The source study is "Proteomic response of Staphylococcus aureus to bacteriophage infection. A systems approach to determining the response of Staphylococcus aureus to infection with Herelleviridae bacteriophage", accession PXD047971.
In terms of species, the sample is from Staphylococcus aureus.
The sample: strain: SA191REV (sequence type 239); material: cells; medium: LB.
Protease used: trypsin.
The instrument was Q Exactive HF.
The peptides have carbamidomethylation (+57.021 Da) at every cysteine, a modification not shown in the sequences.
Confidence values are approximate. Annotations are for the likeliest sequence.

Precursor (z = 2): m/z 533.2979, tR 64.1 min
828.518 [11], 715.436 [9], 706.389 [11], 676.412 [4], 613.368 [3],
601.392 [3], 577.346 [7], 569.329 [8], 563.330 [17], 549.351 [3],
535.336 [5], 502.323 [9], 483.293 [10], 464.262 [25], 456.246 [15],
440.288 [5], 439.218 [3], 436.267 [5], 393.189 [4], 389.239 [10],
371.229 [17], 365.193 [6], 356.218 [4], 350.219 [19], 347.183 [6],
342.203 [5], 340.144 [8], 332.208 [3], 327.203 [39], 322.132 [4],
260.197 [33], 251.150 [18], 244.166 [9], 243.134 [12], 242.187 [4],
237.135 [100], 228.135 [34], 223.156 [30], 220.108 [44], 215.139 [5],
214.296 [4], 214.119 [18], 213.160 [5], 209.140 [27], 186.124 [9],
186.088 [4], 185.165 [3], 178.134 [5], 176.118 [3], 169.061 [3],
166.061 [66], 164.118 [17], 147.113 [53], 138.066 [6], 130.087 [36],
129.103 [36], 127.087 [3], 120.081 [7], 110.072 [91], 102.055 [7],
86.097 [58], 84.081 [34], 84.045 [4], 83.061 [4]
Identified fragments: none made
Assignment: unknown
Precursor neutral mass: 1064.581 Da